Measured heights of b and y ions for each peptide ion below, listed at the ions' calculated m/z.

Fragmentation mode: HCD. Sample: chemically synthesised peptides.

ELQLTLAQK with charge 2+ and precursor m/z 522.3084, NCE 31
* '147.11','51' y1
* '230.15','3' y4^2+
* '243.13','26' b2
* '275.17','32' y2
* '280.67','7' y5^2+
* '346.21','68' y3
* '371.19','12' b3
* '401.25','1' y7^2+
* '459.29','83' y4
* '484.28','1' b4
* '560.34','100' y5
* '673.42','76' y6
* '801.48','59' y7
* '914.57','1' y8

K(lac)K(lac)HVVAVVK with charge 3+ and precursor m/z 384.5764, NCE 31
* '147.11','100' y1
* '173.13','30' y3^2+
* '201.12','13' b2^2+
* '246.18','45' y2
* '258.18','3' y5^2+
* '269.65','17' b3^2+
* '319.19','13' b4^2+
* '345.25','24' y3
* '368.72','19' b5^2+
* '401.24','19' b2
* '404.24','30' b6^2+
* '416.29','53' y4
* '453.77','8' b7^2+
* '515.36','42' y5
* '538.30','86' b3
* '614.42','11' y6
* '637.37','41' b4
* '736.44','10' b5
* '751.48','1' y7
* '807.47','18' b6
* '906.54','15' b7

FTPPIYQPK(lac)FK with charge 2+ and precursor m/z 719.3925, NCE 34
* '147.11','10' y1
* '249.12','4' b2
* '294.18','10' y2
* '346.18','1' b3
* '443.23','16' b4
* '494.30','2' y3
* '546.81','29' y8^2+
* '591.35','37' y4
* '595.33','100' y9^2+
* '719.41','53' y5
* '882.47','28' y6
* '995.56','14' y7
* '1092.61','38' y8
* '1189.66','12' y9

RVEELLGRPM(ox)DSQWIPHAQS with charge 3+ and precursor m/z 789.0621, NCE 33
* '106.05','1' y1
* '234.11','3' y2
* '305.15','3' y3
* '385.22','3' b3
* '442.20','10' y4
* '477.28','3' b8^2+
* '514.26','3' b4
* '539.26','55' y5
* '599.32','1' b10^2+
* '627.35','3' b5
* '652.34','2' y6
* '656.84','17' b11^2+
* '700.35','4' b12^2+
* '706.82','1' y12^2+
* '740.43','3' b6
* '764.38','32' b13^2+
* '797.45','1' b7
* '857.42','56' b14^2+
* '913.96','100' b15^2+
* '962.49','25' b16^2+
* '1031.02','6' b17^2+
* '1053.51','2' y9
* '1055.50','1' y18^2+
* '1066.54','2' b18^2+

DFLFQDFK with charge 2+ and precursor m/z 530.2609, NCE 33
* '147.11','14' y1
* '263.10','69' b2
* '294.18','52' y2
* '342.67','1' y5^2+
* '376.19','10' b3
* '399.21','1' y6^2+
* '409.21','29' y3
* '523.26','2' b4
* '537.27','26' y4
* '651.31','3' b5
* '684.34','100' y5
* '797.42','75' y6
* '944.49','1' y7